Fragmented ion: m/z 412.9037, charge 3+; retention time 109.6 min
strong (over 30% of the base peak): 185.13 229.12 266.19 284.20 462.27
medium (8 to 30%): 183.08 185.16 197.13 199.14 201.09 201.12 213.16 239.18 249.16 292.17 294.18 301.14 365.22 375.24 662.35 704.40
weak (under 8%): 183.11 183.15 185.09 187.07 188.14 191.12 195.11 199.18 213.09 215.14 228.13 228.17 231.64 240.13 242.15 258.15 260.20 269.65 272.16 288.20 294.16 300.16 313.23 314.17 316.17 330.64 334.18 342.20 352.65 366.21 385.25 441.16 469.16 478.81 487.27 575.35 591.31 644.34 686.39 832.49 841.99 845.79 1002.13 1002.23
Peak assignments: [(462.27, "y(4)"), (294.18, "y(2)"), (704.40, "y(6)"), (662.35, "b(6)"), (365.22, "y(3)"), (242.15, "b(3)"), (183.11, "y(3)^2"), (686.39, "y(6)-18"), (231.64, "y(4)^2"), (575.35, "y(5)"), (316.17, "internal PAF"), (832.49, "y(7)"), (334.18, "internal GLY"), (644.34, "b(6)-18")]
Candidate: AGLYKELPAFK [99%]
PTMs: none
Elemental formula: C60H93N13O15
Mass error: -1.7 ppm
Cleavages seen: 7 of 10
Source protein: magnesium chelatase (CT1955, H2VFJ5)
Residues: 666-676
Neutral mass: 1235.689 Da
Residues the ladder does not order: A1-L3, F10-K11

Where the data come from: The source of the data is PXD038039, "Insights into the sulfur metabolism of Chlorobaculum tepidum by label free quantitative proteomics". The sample was taken from Chlorobaculum tepidum TLS. Sample conditions: material: whole cell lysate; time: 40 hours post incubation. The digest was prepared with trypsin. Precursor fragmentation: HCD.